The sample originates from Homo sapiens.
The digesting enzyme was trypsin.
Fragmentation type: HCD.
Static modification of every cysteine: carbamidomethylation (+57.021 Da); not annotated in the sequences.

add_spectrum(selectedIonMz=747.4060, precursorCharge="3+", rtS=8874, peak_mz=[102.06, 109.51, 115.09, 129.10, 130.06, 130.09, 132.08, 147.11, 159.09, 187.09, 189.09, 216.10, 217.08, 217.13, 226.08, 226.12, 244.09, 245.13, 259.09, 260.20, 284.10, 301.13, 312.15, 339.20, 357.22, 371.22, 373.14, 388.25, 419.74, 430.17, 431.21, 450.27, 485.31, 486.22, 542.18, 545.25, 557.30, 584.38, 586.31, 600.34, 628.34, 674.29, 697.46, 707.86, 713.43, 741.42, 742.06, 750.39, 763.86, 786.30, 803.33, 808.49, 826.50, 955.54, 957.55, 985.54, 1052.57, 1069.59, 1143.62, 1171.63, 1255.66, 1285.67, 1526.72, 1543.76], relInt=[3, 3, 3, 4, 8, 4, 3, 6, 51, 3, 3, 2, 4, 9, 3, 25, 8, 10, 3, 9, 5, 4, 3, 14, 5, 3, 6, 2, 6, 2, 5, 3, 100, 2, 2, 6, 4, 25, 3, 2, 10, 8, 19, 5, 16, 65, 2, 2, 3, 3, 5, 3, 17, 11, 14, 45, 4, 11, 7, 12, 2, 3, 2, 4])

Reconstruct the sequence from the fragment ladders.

Precursor m/z 747.4060, charge 3+, neutral mass 2239.196 Da.

With water plus a proton (19.018) as the starting point, the y ladder from the C-terminus reads:
y1 147.11: +128.09 = K
y2 260.20: +113.09 = L/I
y3 388.25: +128.05 = Q
y4 485.31: +97.06 = P
y5 584.38: +99.07 = V
y6 697.46: +113.08 = L/I
y7 826.50: +129.04 = E
y8 955.54: +129.04 = E
y9 1069.59: +114.05 = N
y10 1255.66: +186.07 = W
What is left from the last y ion to MH+: 984.54 = residues left unassigned

b ions: N-terminus first, starting mass one proton (1.007):
b2 217.08: +216.07 = possibly D + T, or E + S
b ion 557.30: +340.22 = residues left unassigned
b ion 628.34: +71.04 = A
b ion 741.42: +113.08 = L/I
b ion 985.54: +244.12 = possibly F + P, or L/I + M
b ion 1171.63: +186.09 = W
b ion 1285.67: +114.04 = N
b ion 1543.76: +258.09 = a gap consistent with E + E

These steps get as far as (216.07 Da)(340.22 Da)AL(244.12 Da)WNEELVPQLK, leaving the gaps open. L is written for L/I.

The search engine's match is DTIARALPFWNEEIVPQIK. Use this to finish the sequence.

216.07 = DT (calculated 216.075)
340.22 = IAR (calculated 340.222)
244.12 = PF (calculated 244.121)
Total: 2239.200 Da calculated, 2239.196 Da from the precursor.

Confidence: 99%
Assignments:
mz,ion
102.06,imm. E
129.10,y(1)-H2O
130.09,y(1)-NH3
147.11,y(1)
159.09,imm. W
189.09,a(2)
216.10,int. NE-CO
217.08,b(2)
217.13,int. PF-CO
226.12,int. PQ
244.09,int. NE
245.13,int. PF
259.09,int. EE
260.20,y(2)
301.13,int. WN
312.15,b(3)-H2O
339.20,int. PQI
371.22,y(3)-NH3
373.14,int. NEE
388.25,y(3)
419.74,b(8)(2+)
430.17,int. WNE
431.21,int. PFW
485.31,y(4)
486.22,int. NEEI
545.25,int. PFWN
557.30,b(5)
584.38,y(5)
586.31,b(10)(2+)
600.34,a(6)
628.34,b(6)
674.29,int. PFWNE
697.46,y(6)
707.86,b(12)(2+)
713.43,a(7)
741.42,b(7)
763.86,b(13)-NH3(2+)
803.33,int. PFWNEE
808.49,y(7)-H2O
826.50,y(7)
955.54,y(8)
957.55,a(9)
985.54,b(9)
1052.57,y(9)-NH3
1069.59,y(9)
1143.62,a(10)
1171.63,b(10)
1255.66,y(10)
1285.67,b(11)
1526.72,b(13)-NH3
1543.76,b(13)